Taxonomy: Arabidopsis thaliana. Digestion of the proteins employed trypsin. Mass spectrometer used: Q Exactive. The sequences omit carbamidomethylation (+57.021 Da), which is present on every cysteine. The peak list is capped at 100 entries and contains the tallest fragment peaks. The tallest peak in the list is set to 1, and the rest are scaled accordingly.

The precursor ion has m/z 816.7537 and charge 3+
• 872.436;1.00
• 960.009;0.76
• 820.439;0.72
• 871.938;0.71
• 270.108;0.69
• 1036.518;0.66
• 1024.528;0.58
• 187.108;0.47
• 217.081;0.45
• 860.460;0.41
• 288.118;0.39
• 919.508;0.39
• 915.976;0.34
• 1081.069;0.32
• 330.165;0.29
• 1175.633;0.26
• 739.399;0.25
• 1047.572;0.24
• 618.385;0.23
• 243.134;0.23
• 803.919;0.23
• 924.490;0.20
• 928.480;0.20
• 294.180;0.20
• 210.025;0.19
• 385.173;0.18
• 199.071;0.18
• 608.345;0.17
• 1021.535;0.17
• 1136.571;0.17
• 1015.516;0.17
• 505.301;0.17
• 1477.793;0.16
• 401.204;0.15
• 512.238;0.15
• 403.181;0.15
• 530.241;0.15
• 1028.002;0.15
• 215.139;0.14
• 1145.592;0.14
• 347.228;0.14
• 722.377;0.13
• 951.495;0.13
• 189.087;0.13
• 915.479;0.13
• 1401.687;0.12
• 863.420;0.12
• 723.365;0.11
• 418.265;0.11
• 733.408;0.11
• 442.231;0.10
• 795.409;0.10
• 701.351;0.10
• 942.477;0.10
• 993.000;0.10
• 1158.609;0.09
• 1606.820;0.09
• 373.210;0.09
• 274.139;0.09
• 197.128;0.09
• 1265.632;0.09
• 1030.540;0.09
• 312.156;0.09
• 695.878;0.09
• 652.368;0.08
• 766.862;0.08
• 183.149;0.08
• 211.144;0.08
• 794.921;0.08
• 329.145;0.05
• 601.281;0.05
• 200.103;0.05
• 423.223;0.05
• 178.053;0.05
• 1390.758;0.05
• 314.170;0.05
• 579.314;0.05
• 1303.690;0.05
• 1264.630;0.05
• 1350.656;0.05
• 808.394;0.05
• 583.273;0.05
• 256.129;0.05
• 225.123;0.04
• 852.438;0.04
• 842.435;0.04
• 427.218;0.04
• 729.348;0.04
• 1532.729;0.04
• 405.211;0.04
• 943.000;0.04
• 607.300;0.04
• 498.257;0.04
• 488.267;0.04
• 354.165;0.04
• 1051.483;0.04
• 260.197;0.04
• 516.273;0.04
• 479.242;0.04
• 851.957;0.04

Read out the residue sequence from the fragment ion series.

Precursor m/z = 816.7537, charge = 3+, neutral mass = 2447.239 Da.

y series from the C-terminal end, starting value H2O + H+ (19.018):
y2 260.197: +241.179 = a gap that fits K + L/I (order open)
y3 347.228: +87.031 = S
y4 418.265: +71.037 = A
y5 505.301: +87.036 = S
y6 618.385: +113.084 = L/I
y7 733.408: +115.023 = D
y8 820.439: +87.031 = S
y9 919.508: +99.069 = V
y10 1047.572: +128.064 = Q
y11 1175.633: +128.061 = Q
y13 1390.758: +215.125 = a gap that fits K + S (order open)
y14 1477.793: +87.035 = S
y15 1606.820: +129.027 = E
Step from the final y ion to the whole peptide (MH+): 841.43 = residues not identified by this step

Start at 1.007 (a proton) and follow the b series from the N-terminus:
b 288.118: +287.111 = a gap that fits T + W (order open)
b 401.204: +113.086 = L/I
b 530.241: +129.037 = E
b 601.281: +71.040 = A
b 729.348: +128.067 = Q
b 842.435: +113.087 = L/I
b 1401.687: +559.252 = residues not identified by this step

Combined: {287.111}LEAQLES{215.125}QQVSDLSAS{241.179}. These steps give only the mass of each gap. Each L may be isoleucine.

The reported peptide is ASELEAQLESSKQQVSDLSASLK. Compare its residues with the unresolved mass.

Gap 287.111 -> ASE (287.112)
Gap 215.125 -> SK (215.127)
Gap 241.179 -> LK (241.179)
Peptide mass: 2447.239 Da (calculated).

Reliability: 99%
Matched peaks: int(VS) = 187.11, int(SE-CO) = 189.09, int(SE-H2O) = 199.07, int(AQ) = 200.10, int(EL-CO) = 215.14, int(SE) = 217.08, int(EL-H2O) = 225.12, int(EL) = 243.13, y2 = 260.20, b3-H2O = 270.11, b3 = 288.12, int(SEL-H2O) = 312.16, int(LEA) = 314.17, int(EAQ) = 329.15, int(SEL) = 330.17, y3 = 347.23, a4 = 373.21, b4 = 401.20, int(SDLS) = 403.18, y4 = 418.27, int(LEAQ) = 442.23, y5-NH3 = 488.27, y5 = 505.30, b5-H2O = 512.24, b5 = 530.24, y11-H2O++ = 579.31, b6-H2O = 583.27, b6 = 601.28, y6 = 618.39, y12++ = 652.37, y13++ = 695.88, b13++ = 701.35, b7 = 729.35, y7 = 733.41, y14++ = 739.40, y15-H2O++ = 794.92, y15-NH3++ = 795.41, y15++ = 803.92, y8 = 820.44, b8 = 842.44, y16-NH3++ = 851.96, y16++ = 860.46, y17-H2O++ = 915.48, y17-NH3++ = 915.98, y9 = 919.51, y17++ = 924.49, y18-NH3++ = 951.50, y18++ = 960.01, y19-H2O++ = 1015.52, y19++ = 1024.53, y10-NH3 = 1030.54, y10 = 1047.57, y20++ = 1081.07, y21-H2O++ = 1136.57, y21++ = 1145.59, y11-NH3 = 1158.61, y11 = 1175.63, y13 = 1390.76, b13 = 1401.69, y14 = 1477.79, y15 = 1606.82